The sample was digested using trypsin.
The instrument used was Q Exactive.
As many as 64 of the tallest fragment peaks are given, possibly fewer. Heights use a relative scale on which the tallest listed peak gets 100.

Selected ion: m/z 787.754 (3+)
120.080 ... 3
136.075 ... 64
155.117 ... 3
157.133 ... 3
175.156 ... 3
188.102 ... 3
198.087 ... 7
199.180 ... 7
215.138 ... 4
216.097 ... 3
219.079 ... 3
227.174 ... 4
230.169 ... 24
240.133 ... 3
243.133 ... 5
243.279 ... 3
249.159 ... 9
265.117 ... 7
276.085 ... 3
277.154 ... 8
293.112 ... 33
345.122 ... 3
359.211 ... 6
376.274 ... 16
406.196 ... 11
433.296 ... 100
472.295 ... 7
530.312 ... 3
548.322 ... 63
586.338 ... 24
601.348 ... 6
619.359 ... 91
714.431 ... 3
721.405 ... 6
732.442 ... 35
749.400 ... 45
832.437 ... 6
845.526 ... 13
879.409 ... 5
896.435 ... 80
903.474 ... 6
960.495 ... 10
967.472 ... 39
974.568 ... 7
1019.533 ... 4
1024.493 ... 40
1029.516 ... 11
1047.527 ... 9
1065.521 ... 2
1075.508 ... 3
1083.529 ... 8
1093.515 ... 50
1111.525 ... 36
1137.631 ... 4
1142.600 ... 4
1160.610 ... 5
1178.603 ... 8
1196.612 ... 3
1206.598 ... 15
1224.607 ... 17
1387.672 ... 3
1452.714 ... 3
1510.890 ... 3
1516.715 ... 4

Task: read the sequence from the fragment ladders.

Precursor (3+) at m/z 787.754: neutral mass 2360.240 Da.

y series, read from the C-terminus, starting from water plus a proton (19.018):
y1 376.274: +357.256 = K(+229.16)
y2 433.296: +57.022 = G
y3 548.322: +115.026 = D
y4 619.359: +71.037 = A
y5 732.442: +113.083 = L/I
y6 845.526: +113.084 = L/I
y7 974.568: +129.042 = E
y8 1137.631: +163.063 = Y
Spacing between the final y ion and MH+: 1223.62 = an unread stretch

b series | from N-terminus | start H+ (1.007):
b1 359.211: +358.204 = E with the terminal +229.16
b2 472.295: +113.084 = L/I
b3 586.338: +114.043 = N
b4 749.400: +163.062 = Y
b5 896.435: +147.035 = M(+15.99)
b6 967.472: +71.037 = A
b7 1024.493: +57.021 = G
b8 1111.525: +87.032 = S
b9 1224.607: +113.082 = L/I
b10 1387.672: +163.065 = Y
b11 1516.715: +129.043 = E

Match = (tmt)-EINYM(ox)AGSLYELIADGK(tmt), mass (calc.) = 2360.234 Da. Telling L from I takes more than these masses.

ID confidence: 0.99
Marked peaks:
ion	m/z
y1	376.274
y2	433.296
y3	548.322
y4	619.359
y5	732.442
y6	845.526
y7	974.568
y8	1137.631
b1	359.211
b2	472.295
b3	586.338
b4	749.400
b5	896.435
b6	967.472
b7	1024.493
b8	1111.525
b9	1224.607
b10	1387.672
b11	1516.715
y3-H2O	530.312
y4-H2O	601.348
y5-H2O	714.431
b5-CH4SO	832.437
b5-NH3	879.409
b6-CH4SO	903.474
b7-CH4SO	960.495
b8-CH4SO	1047.527
b8-H2O	1093.515
b9-CH4SO	1160.610
b9-H2O	1206.598
b11-CH4SO	1452.714
a4	721.405
a8	1083.529
a9	1196.612
int AGS-H2O	198.087
int LI-CO	199.180
int EL-CO	215.138
int AGS	216.097
int M(ox)A	219.079
int LI	227.174
int EL	243.133
int LY-CO	249.159
int YE-CO	265.117
int LY	277.154
int YE	293.112
int LYE	406.196
imm(Y)	136.075
tag ion	230.169